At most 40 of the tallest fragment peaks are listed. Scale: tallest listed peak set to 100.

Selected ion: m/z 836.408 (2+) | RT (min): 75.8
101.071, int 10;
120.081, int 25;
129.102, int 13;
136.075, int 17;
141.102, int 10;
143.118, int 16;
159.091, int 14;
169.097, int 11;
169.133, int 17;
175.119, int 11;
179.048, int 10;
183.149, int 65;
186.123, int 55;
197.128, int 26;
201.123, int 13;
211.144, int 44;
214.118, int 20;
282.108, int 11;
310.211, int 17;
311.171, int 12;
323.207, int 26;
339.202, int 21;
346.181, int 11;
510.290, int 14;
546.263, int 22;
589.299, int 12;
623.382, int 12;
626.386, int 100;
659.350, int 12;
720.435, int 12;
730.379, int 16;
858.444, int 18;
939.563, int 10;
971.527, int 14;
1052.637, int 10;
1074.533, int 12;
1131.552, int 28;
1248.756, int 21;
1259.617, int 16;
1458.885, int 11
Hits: {"DSPIQC[Carbamidomethyl]IQAIAE[Carbamidomethyl]NR": "low"}
Precursor neutral mass: 1670.801 Da
Ion assignments: 101.07 [immonium Q] | 175.12 [y1] | 282.11 [b3-18] | 546.26 [y4] | 659.35 [y5] | 730.38 [y6] | 858.44 [y7] | 971.53 [y8] | 1131.55 [y9] | 1259.62 [y10]

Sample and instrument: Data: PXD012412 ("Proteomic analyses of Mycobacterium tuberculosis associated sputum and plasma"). Species listed for the study: Mycobacterium tuberculosis and Homo sapiens. Proteins digested by filter-aided sample preparation (FASP) with trypsin; shotgun LC-MS/MS on an Ultimate 3000 nano-LC coupled to a Q Exactive mass spectrometer, data-dependent acquisition. Sample details: extract: FASP tryptic digest. Enzyme: trypsin. Mass spectrometer Q Exactive, fragmentation HCD.